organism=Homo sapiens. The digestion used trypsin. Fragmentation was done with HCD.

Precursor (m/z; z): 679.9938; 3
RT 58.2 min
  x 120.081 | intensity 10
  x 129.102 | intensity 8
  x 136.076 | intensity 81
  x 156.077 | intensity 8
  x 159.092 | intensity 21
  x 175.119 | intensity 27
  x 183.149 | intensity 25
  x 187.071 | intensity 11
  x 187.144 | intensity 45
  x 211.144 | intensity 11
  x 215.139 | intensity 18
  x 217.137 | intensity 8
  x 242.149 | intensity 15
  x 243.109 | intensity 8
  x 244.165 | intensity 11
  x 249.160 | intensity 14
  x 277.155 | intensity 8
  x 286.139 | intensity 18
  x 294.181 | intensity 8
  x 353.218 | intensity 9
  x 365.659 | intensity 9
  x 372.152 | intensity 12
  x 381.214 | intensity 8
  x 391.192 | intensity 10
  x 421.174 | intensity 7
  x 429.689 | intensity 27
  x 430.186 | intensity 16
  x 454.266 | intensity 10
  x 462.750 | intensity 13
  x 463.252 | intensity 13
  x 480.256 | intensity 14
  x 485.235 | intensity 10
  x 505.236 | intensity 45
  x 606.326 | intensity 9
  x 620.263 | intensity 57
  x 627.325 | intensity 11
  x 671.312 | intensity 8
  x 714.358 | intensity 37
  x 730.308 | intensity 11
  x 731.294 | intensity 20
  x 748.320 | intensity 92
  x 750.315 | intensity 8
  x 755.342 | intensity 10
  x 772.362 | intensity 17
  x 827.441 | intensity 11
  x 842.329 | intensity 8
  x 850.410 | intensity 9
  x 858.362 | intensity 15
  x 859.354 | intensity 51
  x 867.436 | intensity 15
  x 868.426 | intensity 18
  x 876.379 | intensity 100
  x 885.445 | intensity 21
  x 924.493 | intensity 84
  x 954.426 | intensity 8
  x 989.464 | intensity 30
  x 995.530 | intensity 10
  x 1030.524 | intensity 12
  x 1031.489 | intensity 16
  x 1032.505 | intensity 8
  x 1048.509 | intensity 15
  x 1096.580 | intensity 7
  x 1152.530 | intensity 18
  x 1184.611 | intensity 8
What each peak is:
136.08 imm(Y)
159.09 imm(W)
175.12 y1
187.14 a2
215.14 b2
242.15 int IQ
243.11 int NQ
249.16 int LY-CO
277.16 int LY
365.66 y6-H2O++
372.15 int NQE
391.19 y3
429.69 y7-H2O++
485.24 int NQEL
505.24 y4
620.26 y5
730.31 y6-H2O
731.29 y6-NH3
748.32 y6
755.34 b6-NH3
772.36 b6
858.36 y7-H2O
859.35 y7-NH3
867.44 b7-H2O
868.43 b7-NH3
876.38 y7
885.45 b7
989.46 y8
1031.49 b8-NH3
1048.51 b8
1152.53 y9
Assignment: TLWNQELYIQQDNSER as its M+1 isotope - 90%
Elemental formula: C88H133N25O31 | Cleavages seen: 10 of 15 | Protein's organism: Homo sapiens | Precursor neutral mass: 2036.960 Da (M+1 peak)